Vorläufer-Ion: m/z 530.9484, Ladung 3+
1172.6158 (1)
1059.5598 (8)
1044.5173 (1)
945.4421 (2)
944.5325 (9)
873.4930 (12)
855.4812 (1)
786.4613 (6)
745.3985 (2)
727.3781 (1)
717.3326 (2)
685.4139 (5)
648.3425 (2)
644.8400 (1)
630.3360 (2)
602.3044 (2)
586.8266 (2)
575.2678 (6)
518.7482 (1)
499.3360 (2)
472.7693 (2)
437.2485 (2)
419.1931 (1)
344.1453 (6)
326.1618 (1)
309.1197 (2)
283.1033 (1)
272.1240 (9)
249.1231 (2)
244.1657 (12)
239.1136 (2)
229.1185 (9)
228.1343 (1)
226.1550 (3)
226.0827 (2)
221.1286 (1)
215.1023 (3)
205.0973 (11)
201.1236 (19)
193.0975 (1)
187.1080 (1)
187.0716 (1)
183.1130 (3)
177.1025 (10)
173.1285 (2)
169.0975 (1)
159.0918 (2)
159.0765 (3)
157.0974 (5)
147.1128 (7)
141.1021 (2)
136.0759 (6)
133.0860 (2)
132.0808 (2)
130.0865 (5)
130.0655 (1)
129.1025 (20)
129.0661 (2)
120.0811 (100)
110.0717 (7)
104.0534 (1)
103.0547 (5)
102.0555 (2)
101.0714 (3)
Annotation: Imm-F = 120.0811 | y1-H2O = 129.1025 | y1-NH3 = 130.0865 | y1 = 147.1128 | internal GV = 157.0974 | internal AS = 159.0765 | Imm-W = 159.0918 | a2 = 177.1025 | internal DA = 187.0716 | internal VD-CO = 187.1080 | internal DL-CO = 201.1236 | b2 = 205.0973 | internal VD = 215.1023 | y2-H2O = 226.1550 | internal DL = 229.1185 | y2 = 244.1657 | internal GVD = 272.1240 | internal DLD = 344.1453 | b4 = 419.1931 | y7++ = 437.2485 | y8++ = 472.7693 | y4 = 499.3360 | y10++ = 586.8266 | y5 = 685.4139 | y6 = 786.4613 | y7-H2O = 855.4812 | y7 = 873.4930 | y8 = 944.5325 | y9 = 1059.5598
ID: FGVDLDASTWRVPK 99%
Modified residues: none | Theoretical neutral mass: 1589.8202 Da | Intensity explained: 78% | Taxon: Mus musculus | Residues whose order the peaks leave open: F1-G2, V3-D4, R11-V12

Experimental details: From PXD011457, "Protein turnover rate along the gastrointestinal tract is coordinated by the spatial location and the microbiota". Sample origin: Mus musculus. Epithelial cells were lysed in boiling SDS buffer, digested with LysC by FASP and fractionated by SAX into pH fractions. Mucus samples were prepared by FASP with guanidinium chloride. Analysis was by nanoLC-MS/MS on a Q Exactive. Ions fragmented via HCD.